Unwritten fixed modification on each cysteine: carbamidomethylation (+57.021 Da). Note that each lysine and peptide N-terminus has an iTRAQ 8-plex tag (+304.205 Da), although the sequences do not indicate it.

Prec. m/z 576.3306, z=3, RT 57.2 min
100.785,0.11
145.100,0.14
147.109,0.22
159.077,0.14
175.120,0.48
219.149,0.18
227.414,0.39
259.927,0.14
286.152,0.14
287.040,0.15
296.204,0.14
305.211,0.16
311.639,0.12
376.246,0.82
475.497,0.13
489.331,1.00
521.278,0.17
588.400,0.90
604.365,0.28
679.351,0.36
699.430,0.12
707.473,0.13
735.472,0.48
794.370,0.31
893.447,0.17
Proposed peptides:
1) AIVFVVDSAAFQR (0.99)
Molecular formula: C73[13C]7H127N20[15N]O21
Precursor mass error: -1.2 ppm
Bond coverage: 9 of 12
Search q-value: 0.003
Neutral mass: 1725.970 Da
Order taken from the database: S8-A9, A10-Q12
Annotated peaks: y1 at 175.120; y4 at 521.278; y6 at 679.351; y7 at 794.370; y8 at 893.447; b1 at 376.246; b2 at 489.331; b3 at 588.400; b4 at 735.472; y2-NH3 at 286.152; a4 at 707.473; internal SA at 159.077; tag ion at 305.211

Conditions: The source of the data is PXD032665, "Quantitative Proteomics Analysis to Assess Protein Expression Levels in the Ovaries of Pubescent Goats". Species of origin: Capra hircus. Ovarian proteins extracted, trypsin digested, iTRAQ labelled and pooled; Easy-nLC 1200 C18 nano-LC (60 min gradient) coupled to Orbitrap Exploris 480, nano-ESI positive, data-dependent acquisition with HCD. Recorded for this sample: strain: Anhui white goat; material: ovary; itraq mix: prepubertal and pubertal ovaries. Protease: trypsin.